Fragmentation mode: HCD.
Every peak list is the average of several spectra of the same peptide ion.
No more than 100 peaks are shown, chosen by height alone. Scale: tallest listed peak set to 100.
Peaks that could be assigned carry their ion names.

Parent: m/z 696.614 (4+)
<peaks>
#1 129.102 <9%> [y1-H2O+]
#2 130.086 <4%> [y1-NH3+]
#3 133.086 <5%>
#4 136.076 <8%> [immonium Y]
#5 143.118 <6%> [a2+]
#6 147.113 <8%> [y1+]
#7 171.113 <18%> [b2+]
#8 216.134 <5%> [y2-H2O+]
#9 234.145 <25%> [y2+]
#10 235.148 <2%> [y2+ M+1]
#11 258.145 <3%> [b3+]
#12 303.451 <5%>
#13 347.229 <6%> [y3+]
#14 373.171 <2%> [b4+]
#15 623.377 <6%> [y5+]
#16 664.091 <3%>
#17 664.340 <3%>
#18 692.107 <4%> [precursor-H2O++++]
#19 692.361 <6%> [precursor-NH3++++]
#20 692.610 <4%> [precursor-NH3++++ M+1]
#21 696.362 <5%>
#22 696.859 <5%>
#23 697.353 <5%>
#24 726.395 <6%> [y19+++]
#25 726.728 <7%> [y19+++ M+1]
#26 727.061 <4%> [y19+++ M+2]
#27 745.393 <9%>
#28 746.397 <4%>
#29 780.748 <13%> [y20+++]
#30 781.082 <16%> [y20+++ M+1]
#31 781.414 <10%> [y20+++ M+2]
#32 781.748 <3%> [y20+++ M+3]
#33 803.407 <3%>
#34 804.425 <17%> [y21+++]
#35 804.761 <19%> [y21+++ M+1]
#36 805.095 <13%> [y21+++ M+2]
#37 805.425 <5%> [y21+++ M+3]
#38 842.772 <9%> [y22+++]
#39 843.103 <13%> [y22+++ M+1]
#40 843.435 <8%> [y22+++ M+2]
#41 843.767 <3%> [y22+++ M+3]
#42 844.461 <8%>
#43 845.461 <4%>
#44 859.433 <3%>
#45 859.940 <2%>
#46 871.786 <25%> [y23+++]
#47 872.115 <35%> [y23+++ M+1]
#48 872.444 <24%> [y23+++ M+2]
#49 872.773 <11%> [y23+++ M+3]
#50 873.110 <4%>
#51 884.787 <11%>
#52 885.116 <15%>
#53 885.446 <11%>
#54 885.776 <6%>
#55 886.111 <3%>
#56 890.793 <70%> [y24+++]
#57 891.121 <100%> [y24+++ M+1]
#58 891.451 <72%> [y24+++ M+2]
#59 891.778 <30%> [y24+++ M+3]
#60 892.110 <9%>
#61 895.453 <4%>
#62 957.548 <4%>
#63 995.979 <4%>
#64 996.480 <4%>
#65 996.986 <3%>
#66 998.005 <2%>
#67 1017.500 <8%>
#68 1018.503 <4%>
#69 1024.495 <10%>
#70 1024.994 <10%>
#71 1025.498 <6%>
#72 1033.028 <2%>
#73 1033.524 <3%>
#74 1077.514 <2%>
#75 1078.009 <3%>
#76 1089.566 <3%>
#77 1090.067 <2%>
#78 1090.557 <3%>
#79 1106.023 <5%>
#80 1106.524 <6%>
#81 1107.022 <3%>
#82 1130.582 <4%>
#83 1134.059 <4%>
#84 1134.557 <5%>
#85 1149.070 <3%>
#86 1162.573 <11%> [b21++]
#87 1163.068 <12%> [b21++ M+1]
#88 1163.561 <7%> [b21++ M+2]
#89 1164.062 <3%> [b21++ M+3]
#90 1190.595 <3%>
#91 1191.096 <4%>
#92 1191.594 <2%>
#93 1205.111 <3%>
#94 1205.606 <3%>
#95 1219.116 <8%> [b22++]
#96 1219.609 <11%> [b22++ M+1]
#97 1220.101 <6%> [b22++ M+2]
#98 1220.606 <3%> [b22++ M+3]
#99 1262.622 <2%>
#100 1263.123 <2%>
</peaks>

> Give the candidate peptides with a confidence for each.
- IGSDAYNQALSERRAQSVVDYLISK	99%

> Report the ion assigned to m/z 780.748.
m/z 780.748 is labelled y20+++, which refers to the last 20 residues (YNQALSERRAQSVVDYLISK), charge 3+.

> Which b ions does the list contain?
b2, b3, b4, b21 and b22.

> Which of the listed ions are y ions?
y1, y2, y3, y5, y19, y20, y21, y22, y23 and y24.